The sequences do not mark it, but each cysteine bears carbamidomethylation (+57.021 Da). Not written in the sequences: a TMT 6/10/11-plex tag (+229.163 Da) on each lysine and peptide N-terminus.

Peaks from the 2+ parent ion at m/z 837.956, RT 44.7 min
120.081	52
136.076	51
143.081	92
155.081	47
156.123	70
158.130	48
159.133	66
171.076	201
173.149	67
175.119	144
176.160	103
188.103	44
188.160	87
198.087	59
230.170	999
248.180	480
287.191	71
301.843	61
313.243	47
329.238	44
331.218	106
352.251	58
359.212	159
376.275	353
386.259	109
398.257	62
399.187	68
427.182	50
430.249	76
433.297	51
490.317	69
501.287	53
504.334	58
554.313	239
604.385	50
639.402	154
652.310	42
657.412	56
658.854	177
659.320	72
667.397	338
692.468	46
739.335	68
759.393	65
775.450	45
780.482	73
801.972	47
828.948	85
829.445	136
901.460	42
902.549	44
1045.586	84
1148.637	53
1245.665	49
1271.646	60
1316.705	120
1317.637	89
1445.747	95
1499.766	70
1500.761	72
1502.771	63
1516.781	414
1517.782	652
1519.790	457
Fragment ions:
- 376.275: y1
- 1245.665: y9
- 1316.705: y10
- 658.854: y10(2+)
- 359.212: b1
- 430.249: b2
- 501.287: b3
- 652.310: b4
- 331.218: a1
- 828.948: parent-H2O(2+)
- 829.445: parent-NH3(2+)
- 136.076: Y immonium
- 230.170: intact tag
Ranking:
1) EAAENSLVAYK with a sodium ion in place of a proton (+21.982 Da) (unlocalised): 0.90
Protein: 14-3-3 protein epsilon (A0A977THL8) | Measured neutral mass: 1673.897 Da

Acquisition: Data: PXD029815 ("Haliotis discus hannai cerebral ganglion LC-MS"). Species: Haliotis discus hannai. Experimental condition: run type: fraction series; material: cerebral ganglion; time of day: 00:00 (group D) and 12:00 (group L) mixed in TMT set. The protease used was trypsin. Instrument: LTQ FT; fragmentation: HCD.